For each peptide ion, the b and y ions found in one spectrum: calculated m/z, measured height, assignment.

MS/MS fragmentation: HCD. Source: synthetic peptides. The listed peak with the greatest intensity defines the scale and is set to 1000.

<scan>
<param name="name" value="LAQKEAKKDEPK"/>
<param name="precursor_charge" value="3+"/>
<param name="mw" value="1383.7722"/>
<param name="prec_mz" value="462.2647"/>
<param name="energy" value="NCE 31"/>
<m_z>147.11 185.13 244.17 308.67 408.23 472.76 488.24 536.80 571.31 600.83 616.33 636.35 944.50</m_z>
<intensity>233 200 683 117 200 117 100 233 367 350 150 1000 100</intensity>
<ion>"y1" "b2" "y2" "y5++" "y7++" "y8++" "y4" "y9++" "b10++" "y10++" "y5" "y11++" "y8"</ion>
</scan>

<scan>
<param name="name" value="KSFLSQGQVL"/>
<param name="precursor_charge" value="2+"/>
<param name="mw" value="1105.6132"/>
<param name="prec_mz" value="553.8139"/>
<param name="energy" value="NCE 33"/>
<m_z>132.10 216.13 231.17 346.19 363.20 374.70 438.73 476.29 488.27 563.32 631.34 691.38 748.40 876.46 975.53</m_z>
<intensity>320 90 330 20 90 140 30 380 20 150 20 280 250 1000 220</intensity>
<ion>"y1" "b2" "y2" "b6++" "b3" "b7++" "b8++" "b4" "b9++" "b5" "y6" "b6" "b7" "b8" "b9"</ion>
</scan>

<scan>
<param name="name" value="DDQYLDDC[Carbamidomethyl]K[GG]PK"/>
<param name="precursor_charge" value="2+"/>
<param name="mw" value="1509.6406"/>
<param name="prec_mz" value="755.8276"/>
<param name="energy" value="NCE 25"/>
<m_z>147.11 231.06 244.17 359.12 486.30 495.24 522.18 576.77 635.27 640.80 646.33 698.31 750.29 761.36 865.32 876.39 989.47 1025.35 1152.54 1267.49</m_z>
<intensity>20 220 400 930 100 10 560 60 180 140 220 40 40 300 30 1000 880 10 450 60</intensity>
<ion>"y1" "b2" "y2" "b3" "y3" "y7++" "b4" "y8++" "b5" "y9++" "y4" "y10++" "b6" "y5" "b7" "y6" "y7" "b8" "y8" "b9"</ion>
</scan>

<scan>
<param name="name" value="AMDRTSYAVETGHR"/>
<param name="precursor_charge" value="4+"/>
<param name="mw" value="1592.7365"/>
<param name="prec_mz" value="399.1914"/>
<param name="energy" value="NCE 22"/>
<m_z>175.12 203.08 235.63 300.15 311.49 312.18 349.68 369.20 385.20 413.18 426.22 448.70 464.56 466.73 470.25 508.24 510.25 575.26 599.29 662.29 696.34 698.36 769.40 825.36 896.39</m_z>
<intensity>50 100 120 100 30 60 190 200 200 50 50 30 1000 100 460 650 40 10 600 100 30 140 40 190 60</intensity>
<ion>"y1" "b2" "y4++" "y5++" "y8+++" "y2" "y6++" "y3" "y7++" "b7++" "y11+++" "b8++" "y12+++" "y8++" "y4" "y13+++" "y9++" "b5" "y5" "b6" "y12++" "y6" "y7" "b7" "b8"</ion>
</scan>

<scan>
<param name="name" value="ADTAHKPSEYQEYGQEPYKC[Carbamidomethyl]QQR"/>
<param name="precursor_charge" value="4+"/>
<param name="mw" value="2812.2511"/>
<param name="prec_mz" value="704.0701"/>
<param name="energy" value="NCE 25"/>
<m_z>187.07 288.12 313.15 359.16 469.22 486.23 490.24 496.22 550.75 554.76 571.93 591.27 614.78 618.79 624.31 626.28 647.30 679.30 719.36 721.36 728.84 730.66 760.84 773.36 789.35 793.36 808.39 819.04 842.72 853.38 857.39 876.40 914.75 917.90 938.92 979.48 1046.96 1047.96 1095.48 1100.50 1108.52 1228.56</m_z>
<intensity>154 135 19 38 115 58 327 135 250 38 58 96 461 38 135 96 539 423 58 38 942 154 135 231 38 1000 19 289 115 58 404 154 38 96 154 173 19 38 115 77 19 19</intensity>
<ion>"b2" "b3" "b9+++" "b4" "b9++" "y11+++" "y7++" "b5" "b10++" "y8++" "y13+++" "y4" "b11++" "y9++" "b6" "y14+++" "y10++" "b12++" "y5" "b7" "y11++" "y17+++" "b13++" "y18+++" "b14++" "y12++" "b8" "y19+++" "y20+++" "b15++" "y13++" "y21+++" "y22+++" "b16++" "y14++" "y7" "y16++" "b18++" "y17++" "b10" "y8" "b11"</ion>
</scan>

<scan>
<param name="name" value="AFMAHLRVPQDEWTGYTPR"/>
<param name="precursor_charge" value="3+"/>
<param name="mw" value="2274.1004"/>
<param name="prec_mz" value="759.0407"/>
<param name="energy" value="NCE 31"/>
<m_z>175.12 219.11 272.17 350.15 373.22 414.22 421.19 463.76 536.28 558.25 576.31 593.30 633.82 671.33 675.31 694.35 698.35 791.39 802.89 827.43 841.91 859.44 880.43 926.50 927.97 963.48 1009.47 1029.00 1124.50 1349.61 1395.68</m_z>
<intensity>75 650 125 300 75 225 75 75 75 150 50 575 225 100 175 650 250 75 350 125 50 600 325 175 1000 850 300 600 150 100 75</intensity>
<ion>"y1" "b2" "y2" "b3" "y3" "b7++" "b4" "b8++" "y4" "b5" "b10++" "y5" "b11++" "b6" "y11++" "y6" "b12++" "b13++" "y13++" "b7" "b14++" "y14++" "y7" "b8" "y15++" "y16++" "y8" "y17++" "y9" "y11" "b12"</ion>
</scan>

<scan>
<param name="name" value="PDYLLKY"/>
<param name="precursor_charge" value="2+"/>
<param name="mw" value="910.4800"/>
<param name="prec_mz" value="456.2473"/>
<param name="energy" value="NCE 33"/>
<m_z>182.08 213.09 310.18 376.15 423.26 489.23 536.34 602.32 699.41 814.43</m_z>
<intensity>270 630 450 1000 130 340 70 50 80 90</intensity>
<ion>"y1" "b2" "y2" "b3" "y3" "b4" "y4" "b5" "y5" "y6"</ion>
</scan>

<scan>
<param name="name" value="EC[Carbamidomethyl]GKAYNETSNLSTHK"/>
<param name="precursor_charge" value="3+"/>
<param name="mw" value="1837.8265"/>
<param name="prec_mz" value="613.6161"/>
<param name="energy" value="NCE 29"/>
<m_z>147.11 284.17 290.08 293.17 350.19 385.22 393.71 412.17 444.23 472.25 475.20 476.70 508.75 527.22 546.23 565.78 570.73 585.34 647.31 682.83 684.30 699.38 709.30 746.87 775.38 786.41 823.34 846.87 855.40 887.46 952.38 1016.50 1053.43 1130.54 1140.46 1254.51 1293.61 1364.64</m_z>
<intensity>100 160 140 30 70 130 190 30 230 590 20 90 40 50 40 70 10 300 50 90 40 500 70 30 460 1000 40 80 110 510 80 110 20 50 10 20 20 10</intensity>
<ion>"y1" "y2" "b2" "y5++" "y6++" "y3" "y7++" "b7++" "y8++" "y4" "b4" "b8++" "y9++" "b9++" "b5" "y10++" "b10++" "y5" "y11++" "y12++" "b12++" "y6" "b6" "y13++" "y14++" "y7" "b7" "b15++" "y15++" "y8" "b8" "y9" "b9" "y10" "b10" "b11" "y11" "y12"</ion>
</scan>

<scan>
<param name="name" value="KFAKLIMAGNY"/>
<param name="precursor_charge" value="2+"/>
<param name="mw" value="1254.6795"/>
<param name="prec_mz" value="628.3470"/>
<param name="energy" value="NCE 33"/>
<m_z>182.08 276.17 296.12 347.21 351.24 353.15 416.76 424.18 452.28 475.30 480.79 537.81 555.22 588.39 668.31 701.47 832.51 903.55 909.49 960.57 980.52 1074.61 1127.59</m_z>
<intensity>1000 204 571 367 41 184 61 163 61 408 61 163 163 388 41 429 388 347 61 327 184 204 102</intensity>
<ion>"y1" "b2" "y2" "b3" "b6++" "y3" "b7++" "y4" "b8++" "b4" "b9++" "b10++" "y5" "b5" "y6" "b6" "b7" "b8" "y8" "b9" "y9" "b10" "y10"</ion>
</scan>

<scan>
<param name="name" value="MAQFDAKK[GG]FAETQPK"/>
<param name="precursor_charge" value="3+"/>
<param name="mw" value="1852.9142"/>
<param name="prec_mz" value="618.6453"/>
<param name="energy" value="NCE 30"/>
<m_z>147.11 203.08 244.17 331.14 372.22 473.27 531.78 595.83 602.31 631.35 673.35 688.86 762.40 820.42 826.43 854.41 861.94 1062.56 1261.69</m_z>
<intensity>120 370 660 260 40 210 60 120 230 440 370 410 1000 360 320 40 560 180 30</intensity>
<ion>"y1" "b2" "y2" "b3" "y3" "y4" "y8++" "y9++" "y5" "y10++" "y6" "y11++" "y12++" "y7" "y13++" "b14++" "y14++" "y8" "y10"</ion>
</scan>

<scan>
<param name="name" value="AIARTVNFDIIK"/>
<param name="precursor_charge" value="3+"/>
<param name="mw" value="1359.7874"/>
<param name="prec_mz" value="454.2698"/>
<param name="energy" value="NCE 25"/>
<m_z>147.11 185.13 260.20 373.28 488.31 513.31 553.32 588.84 612.38 635.38 645.38 726.43 749.42</m_z>
<intensity>30 60 30 20 20 20 20 1000 20 30 110 20 50</intensity>
<ion>"y1" "b2" "y2" "y3" "y4" "b5" "y9++" "y10++" "b6" "y5" "y11++" "b7" "y6"</ion>
</scan>

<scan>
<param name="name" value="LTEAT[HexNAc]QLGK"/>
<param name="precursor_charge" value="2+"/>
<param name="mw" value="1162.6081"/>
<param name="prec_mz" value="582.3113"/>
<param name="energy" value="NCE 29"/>
<m_z>147.11 204.13 215.14 317.22 344.18 415.22 445.28 820.44 949.48 1050.53</m_z>
<intensity>80 250 1000 360 170 190 510 210 550 100</intensity>
<ion>"y1" "y2" "b2" "y3" "b3" "b4" "y4" "y6" "y7" "y8"</ion>
</scan>

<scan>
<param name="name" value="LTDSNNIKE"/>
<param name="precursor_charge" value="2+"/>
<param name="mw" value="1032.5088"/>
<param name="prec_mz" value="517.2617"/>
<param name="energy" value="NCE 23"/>
<m_z>148.06 215.14 276.16 330.17 389.24 410.20 460.72 503.28 617.33 645.28 704.36 758.37 819.38 886.46 920.43</m_z>
<intensity>50 360 150 40 20 10 80 20 50 40 140 100 1000 30 430</intensity>
<ion>"y1" "b2" "y2" "b3" "y3" "y7++" "y8++" "y4" "y5" "b6" "y6" "b7" "y7" "b8" "y8"</ion>
</scan>